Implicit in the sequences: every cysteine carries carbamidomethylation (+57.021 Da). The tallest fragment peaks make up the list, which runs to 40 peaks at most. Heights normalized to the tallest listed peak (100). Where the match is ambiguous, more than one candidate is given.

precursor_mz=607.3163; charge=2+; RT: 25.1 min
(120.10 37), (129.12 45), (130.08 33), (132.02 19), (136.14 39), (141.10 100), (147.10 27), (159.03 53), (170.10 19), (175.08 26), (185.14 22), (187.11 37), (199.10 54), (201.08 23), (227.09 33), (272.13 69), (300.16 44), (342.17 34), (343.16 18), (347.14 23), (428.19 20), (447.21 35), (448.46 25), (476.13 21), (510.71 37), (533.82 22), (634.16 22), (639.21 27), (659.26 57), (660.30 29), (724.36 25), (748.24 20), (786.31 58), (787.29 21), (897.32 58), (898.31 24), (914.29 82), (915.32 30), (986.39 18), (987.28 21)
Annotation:
y1 +K: 147.10
y3 +TV: 347.14
y4 +E: 476.13
y5 +Y: 639.21
y6 +F: 786.31
y7 +Q: 914.29
b2 +LW: 300.16
b3 +Q: 428.19
y1-H2O: 129.12
a2: 272.13
imm F: 120.10
imm Y: 136.14
imm W: 159.03
y6 M+1: 787.29
y7 M+1: 915.32
Assignment: LWQFYETVK
Assignment confidence: near certain, 99%
Modified residues: none; Error: +0.1 ppm; Backbone bonds with an ion: 6 of 8; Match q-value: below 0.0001; Order not fixed by the main ion series: L1-W2, T7-V8

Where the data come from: The study's record names Drosophila melanogaster and Homo sapiens. Proteolytic enzyme: trypsin. The peptides were measured on Orbitrap Fusion. Low-resolution MS/MS; allow 0.5 m/z on fragment masses.